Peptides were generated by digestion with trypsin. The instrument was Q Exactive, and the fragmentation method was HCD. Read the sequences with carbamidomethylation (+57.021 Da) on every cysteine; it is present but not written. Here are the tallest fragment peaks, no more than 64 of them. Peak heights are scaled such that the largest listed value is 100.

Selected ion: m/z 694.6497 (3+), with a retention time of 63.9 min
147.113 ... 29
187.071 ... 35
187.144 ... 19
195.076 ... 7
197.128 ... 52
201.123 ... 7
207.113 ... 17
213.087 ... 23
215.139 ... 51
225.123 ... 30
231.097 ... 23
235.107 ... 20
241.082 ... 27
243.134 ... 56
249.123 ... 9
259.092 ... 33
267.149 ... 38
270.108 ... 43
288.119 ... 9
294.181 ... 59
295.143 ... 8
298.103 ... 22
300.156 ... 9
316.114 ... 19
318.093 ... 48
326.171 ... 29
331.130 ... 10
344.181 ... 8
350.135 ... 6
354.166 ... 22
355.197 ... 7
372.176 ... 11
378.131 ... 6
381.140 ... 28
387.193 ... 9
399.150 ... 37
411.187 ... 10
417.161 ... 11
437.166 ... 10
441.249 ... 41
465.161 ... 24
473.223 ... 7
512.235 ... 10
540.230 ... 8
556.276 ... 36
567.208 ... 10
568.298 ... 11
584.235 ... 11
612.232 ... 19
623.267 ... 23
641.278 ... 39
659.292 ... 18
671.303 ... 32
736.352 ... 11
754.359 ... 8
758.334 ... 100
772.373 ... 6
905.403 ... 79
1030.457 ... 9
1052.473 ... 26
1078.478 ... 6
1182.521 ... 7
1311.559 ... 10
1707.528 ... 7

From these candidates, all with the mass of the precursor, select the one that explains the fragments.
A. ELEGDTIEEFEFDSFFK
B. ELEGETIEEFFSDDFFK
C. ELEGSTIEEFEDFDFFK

Selected: B, ELEGETIEEFFSDDFFK. The matched b and y ions number 5 for A, 13 for B and 6 for C.

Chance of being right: 0.99
Marked peaks:
ion	m/z
y6	758.33
y7	905.40
y2	294.18
b2	243.13
a2	215.14
int(SDD)	318.09
int(GET-H2O)	270.11
y3	441.25
b6-H2O	641.28
int(FF-CO)	267.15
y4	556.28
int(EG)	187.07
int(EE)	259.09
y5	671.30
b2-H2O	225.12
y1	147.11
int(EE-H2O)	241.08
y8	1052.47
int(FSDD)	465.16
int(ET-H2O)	213.09
int(ET)	231.10
b3-H2O	354.17
int(EGE-H2O)	298.10
int(FS)	235.11
int(EGE)	316.11
b6	659.29
int(FS-CO)	207.11
int(EGET)	417.16
b3	372.18
b4-H2O	411.19
int(LEG)	300.16
int(GET)	288.12
b9	1030.46
b5-H2O	540.23
b7-H2O	754.36
int(FF)	295.14
a3	344.18
int(ETIE)	473.22
b7	772.37
int(FSD)	350.14
int(DDF)	378.13